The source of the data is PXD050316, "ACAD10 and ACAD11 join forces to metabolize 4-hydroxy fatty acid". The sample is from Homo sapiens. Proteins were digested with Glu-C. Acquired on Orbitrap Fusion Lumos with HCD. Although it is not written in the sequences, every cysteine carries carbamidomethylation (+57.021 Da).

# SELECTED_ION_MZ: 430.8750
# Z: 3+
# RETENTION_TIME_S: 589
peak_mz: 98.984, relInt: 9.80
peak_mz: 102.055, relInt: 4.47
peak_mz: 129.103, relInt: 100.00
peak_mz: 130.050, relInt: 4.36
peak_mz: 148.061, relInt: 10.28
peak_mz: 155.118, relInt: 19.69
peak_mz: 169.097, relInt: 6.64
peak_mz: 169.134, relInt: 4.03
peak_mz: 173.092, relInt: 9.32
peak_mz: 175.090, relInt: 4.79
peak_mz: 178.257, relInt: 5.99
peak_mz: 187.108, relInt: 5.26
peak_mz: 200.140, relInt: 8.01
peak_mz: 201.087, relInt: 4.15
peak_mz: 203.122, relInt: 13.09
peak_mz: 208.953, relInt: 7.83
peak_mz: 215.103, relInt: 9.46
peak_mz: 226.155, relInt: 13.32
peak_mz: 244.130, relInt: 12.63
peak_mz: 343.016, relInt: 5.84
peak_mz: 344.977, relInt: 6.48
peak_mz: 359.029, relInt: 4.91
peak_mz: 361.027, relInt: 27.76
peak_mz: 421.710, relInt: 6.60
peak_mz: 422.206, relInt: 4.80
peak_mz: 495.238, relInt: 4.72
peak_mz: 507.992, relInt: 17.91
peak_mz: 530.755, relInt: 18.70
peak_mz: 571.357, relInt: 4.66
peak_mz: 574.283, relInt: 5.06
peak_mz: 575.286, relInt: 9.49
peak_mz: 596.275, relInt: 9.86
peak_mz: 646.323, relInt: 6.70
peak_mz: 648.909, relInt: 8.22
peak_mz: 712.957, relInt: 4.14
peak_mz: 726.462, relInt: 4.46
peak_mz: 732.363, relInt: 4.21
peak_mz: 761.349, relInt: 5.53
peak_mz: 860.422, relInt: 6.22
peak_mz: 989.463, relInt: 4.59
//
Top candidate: VMAEQNRKDAE
Estimated confidence: confident
Could also be: -
Modifications: none
Elemental formula: C51H87N17O20S
Protein match: Keratin, type I cytoskeletal 19 (KRT19, P08727)
Taxon: Homo sapiens
Order not fixed by the main ion series: N6-A10
Fragment matches: 102.055 [imm. E], 130.050 [y1-H2O], 148.061 [y1], 201.087 [y2-H2O], 203.122 [a2], 421.710 [y7-H2O++], 422.206 [y7-NH3++], 495.238 [y8++], 530.755 [y9++], 596.275 [y10++], 732.363 [y6], 860.422 [y7], 989.463 [y8]